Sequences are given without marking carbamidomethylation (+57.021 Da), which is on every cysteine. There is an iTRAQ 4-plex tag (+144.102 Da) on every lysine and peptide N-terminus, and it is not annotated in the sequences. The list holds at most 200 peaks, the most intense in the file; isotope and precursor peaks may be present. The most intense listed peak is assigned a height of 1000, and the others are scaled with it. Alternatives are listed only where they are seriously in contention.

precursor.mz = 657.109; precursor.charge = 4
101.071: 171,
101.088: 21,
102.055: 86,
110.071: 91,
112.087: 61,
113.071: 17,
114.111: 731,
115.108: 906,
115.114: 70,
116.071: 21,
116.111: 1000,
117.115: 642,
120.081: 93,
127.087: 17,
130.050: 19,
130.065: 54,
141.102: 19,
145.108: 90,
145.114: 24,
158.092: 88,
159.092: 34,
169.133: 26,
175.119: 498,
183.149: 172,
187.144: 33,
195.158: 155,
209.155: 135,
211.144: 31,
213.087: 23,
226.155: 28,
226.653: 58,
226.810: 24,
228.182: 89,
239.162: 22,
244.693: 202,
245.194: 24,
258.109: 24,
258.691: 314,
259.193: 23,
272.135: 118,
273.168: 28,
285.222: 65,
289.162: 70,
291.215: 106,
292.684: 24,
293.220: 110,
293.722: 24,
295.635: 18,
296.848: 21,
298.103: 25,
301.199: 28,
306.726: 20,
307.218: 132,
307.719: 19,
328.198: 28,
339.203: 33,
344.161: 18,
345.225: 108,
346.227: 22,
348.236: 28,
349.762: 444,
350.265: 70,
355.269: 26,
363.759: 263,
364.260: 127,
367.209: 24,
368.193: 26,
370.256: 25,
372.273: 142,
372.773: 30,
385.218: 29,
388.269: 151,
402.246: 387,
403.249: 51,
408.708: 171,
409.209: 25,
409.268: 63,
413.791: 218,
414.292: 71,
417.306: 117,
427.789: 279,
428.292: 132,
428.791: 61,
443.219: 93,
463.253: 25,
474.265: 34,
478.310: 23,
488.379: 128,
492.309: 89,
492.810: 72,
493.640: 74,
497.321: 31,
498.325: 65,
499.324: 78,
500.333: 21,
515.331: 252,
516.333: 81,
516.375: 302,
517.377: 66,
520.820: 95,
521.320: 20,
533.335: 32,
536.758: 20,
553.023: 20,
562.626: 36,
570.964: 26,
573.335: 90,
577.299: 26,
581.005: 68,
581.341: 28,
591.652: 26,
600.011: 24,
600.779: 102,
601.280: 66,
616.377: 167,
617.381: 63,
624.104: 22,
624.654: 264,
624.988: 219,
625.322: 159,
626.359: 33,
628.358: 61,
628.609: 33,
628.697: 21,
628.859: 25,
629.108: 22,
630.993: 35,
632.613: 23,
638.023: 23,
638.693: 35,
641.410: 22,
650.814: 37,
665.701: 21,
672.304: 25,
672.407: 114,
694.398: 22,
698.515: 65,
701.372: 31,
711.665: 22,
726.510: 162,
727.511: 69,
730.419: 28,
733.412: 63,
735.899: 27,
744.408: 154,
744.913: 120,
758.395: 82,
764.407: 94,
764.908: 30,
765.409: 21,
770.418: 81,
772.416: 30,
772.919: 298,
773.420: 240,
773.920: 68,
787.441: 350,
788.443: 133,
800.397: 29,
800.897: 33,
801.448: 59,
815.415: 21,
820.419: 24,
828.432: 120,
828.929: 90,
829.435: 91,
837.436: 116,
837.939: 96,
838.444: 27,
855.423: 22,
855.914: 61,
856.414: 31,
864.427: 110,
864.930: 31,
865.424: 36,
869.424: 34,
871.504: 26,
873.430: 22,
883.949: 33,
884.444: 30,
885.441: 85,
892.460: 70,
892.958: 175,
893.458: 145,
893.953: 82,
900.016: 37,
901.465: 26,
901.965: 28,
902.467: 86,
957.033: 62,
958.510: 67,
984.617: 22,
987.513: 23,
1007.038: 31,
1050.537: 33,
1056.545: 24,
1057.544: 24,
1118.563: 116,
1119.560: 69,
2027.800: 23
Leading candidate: KVPLQEGPKS[Phospho]FDGNTLLNR
Reliability: 99%
Molecular formula: C105[13C]9H190N30[15N]3O35P; Calculated mass: 2624.4053 Da; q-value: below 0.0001; Protein's organism: Mus musculus; Neutral mass: 2624.407 Da; Order not fixed by the main ion series: P8-F11
Annotated peaks:
175.119,y(1)
289.162,y(2)
402.246,y(3)
515.331,y(4)
616.377,y(5)
730.419,y(6)
787.441,y(7)
902.467,y(8)
417.306,b(1)
209.155,b(1)^2
516.375,b(2)
258.691,b(2)^2
307.218,b(3)^2
726.510,b(4)
363.759,b(4)^2
427.789,b(5)^2
492.309,b(6)^2
520.820,b(7)^2
158.092,y(1)-NH3
272.135,y(2)-NH3
385.218,y(3)-NH3
497.321,y(4)-H2O
770.418,y(7)-NH3
885.441,y(8)-NH3
1118.563,y(10)-H3PO4
744.408,y(12)-H3PO4^2
772.919,y(13)-H3PO4^2
837.436,y(14)-H3PO4^2
901.465,y(15)-H3PO4^2
488.379,a(2)
698.515,a(4)
632.613,p-H3PO4^4
183.149,internal-PL-CO
211.144,internal-PL
258.109,internal-QE
339.203,internal-PLQ
370.256,internal-PK
101.071,imm. Q
102.055,imm. E
112.087,imm. R-NH3
120.081,imm. F
145.108,intact tag
114.111,reporter ion
115.108,reporter ion
115.114,reporter ion
116.111,reporter ion
117.115,reporter ion
259.193,b(2)^2 M+1
307.719,b(3)^2 M+1
364.260,b(4)^2 M+1
403.249,y(3) M+1
428.292,b(5)^2 M+1
428.791,b(5)^2 M+2
492.810,b(6)^2 M+1
516.333,y(4) M+1
517.377,b(2) M+1
521.320,b(7)^2 M+1
617.381,y(5) M+1
727.511,b(4) M+1
744.913,y(12)-H3PO4^2 M+1
773.420,y(13)-H3PO4^2 M+1
773.920,y(13)-H3PO4^2 M+2
788.443,y(7) M+1
837.939,y(14)-H3PO4^2 M+1
838.444,y(14)-H3PO4^2 M+2
901.965,y(15)-H3PO4^2 M+1
1119.560,y(10)-H3PO4 M+1

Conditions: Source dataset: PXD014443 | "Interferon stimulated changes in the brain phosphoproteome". Biological source: Mus musculus. Digestion enzyme: trypsin. Spectra from Q Exactive.